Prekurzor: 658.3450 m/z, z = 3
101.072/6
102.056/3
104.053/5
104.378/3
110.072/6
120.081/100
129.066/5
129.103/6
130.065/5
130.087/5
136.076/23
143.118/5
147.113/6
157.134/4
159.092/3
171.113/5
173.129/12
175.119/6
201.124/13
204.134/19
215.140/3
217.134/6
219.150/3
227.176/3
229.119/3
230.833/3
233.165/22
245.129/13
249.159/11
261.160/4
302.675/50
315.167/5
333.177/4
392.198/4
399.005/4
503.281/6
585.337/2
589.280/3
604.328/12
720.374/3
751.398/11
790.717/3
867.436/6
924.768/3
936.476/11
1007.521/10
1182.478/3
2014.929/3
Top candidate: FLSQPFFVAGQFTGLEGK [99%]
Mods: none | Precursor error: +1.9 ppm | Explained intensity: 77% | Bonds covered: 11 of 17 | Neutral mass: 1972.013 Da
Explained peaks: 101.07 = imm Q, 102.06 = imm E, 120.08 = imm F, 129.07 = AG internal, 129.10 = y1-H2O, 130.09 = y1-NH3, 143.12 = VA-CO internal, 147.11 = y1, 171.11 = VA internal, 173.13 = LS-CO internal, 201.12 = LS internal, 204.13 = y2, 217.13 = PF-CO internal, 233.17 = a2, 245.13 = PF internal, 261.16 = b2, 302.68 = y6(2+), 315.17 = y3-H2O, 333.18 = y3, 392.20 = PFF internal, 503.28 = y5, 604.33 = y6, 720.37 = b6, 751.40 = y7, 867.44 = b7, 936.48 = y9, 1007.52 = y10

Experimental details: The sample: organism: mouse gut metagenome; material: faeces. The digesting enzyme was trypsin. Which instrument and fragmentation? Q Exactive HF and HCD.